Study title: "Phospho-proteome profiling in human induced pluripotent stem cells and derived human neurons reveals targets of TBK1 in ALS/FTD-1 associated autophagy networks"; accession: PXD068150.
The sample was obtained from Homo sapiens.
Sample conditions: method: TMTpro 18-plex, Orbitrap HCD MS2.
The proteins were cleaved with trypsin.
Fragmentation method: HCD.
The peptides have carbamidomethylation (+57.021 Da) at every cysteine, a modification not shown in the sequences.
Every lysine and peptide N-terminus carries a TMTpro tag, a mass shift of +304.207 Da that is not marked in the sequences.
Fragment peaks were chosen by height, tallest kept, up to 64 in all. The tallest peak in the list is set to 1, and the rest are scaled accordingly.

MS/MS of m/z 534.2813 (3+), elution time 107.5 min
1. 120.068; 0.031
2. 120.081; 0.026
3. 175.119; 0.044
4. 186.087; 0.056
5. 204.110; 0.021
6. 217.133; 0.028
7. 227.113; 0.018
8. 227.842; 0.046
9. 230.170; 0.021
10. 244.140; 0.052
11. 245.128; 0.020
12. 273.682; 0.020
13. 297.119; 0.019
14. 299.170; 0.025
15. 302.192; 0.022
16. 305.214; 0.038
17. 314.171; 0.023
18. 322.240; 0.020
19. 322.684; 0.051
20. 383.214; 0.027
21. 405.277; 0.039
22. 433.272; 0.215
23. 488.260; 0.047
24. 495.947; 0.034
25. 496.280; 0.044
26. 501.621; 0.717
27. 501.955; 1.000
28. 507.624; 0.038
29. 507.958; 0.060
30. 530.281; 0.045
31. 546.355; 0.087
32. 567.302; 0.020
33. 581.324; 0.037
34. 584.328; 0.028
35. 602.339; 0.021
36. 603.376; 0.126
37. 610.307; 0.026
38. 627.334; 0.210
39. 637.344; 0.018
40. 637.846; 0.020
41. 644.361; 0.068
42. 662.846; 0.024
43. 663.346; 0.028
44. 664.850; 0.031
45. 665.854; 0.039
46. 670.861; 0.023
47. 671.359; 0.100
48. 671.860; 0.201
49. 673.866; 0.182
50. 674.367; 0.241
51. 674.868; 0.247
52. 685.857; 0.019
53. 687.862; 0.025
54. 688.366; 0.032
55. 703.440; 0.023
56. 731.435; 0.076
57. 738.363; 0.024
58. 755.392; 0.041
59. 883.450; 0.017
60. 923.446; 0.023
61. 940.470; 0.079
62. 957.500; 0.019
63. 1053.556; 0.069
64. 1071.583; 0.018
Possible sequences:
  QLGQQPFRS(+79.97)R (0.99)
Mods: phosphorylation on S9
Theoretical neutral mass: 1599.8207 Da
Mass error: +0.8 ppm
Matched intensity: 51%
Protein: Isoform 4 of Serine/threonine-protein kinase SIK3 (SIK3, Q9Y2K2-8)
Protein positions: 582-591
Protein's organism: Homo sapiens
Measured neutral mass: 1599.822 Da
Assignments:
175.119 → y1
433.272 → b1
546.355 → b2
603.376 → b3
731.435 → b4
244.140 → y2-H3PO4
644.361 → y5-H3PO4
322.684 → y5-H3PO4^2
957.500 → y8-H3PO4
405.277 → a1
703.440 → a4
501.621 → parent-H3PO4^3
299.170 → internal-LGQ
120.081 → immonium F
305.214 → cleaved tag
501.955 → parent-H3PO4^3 iso1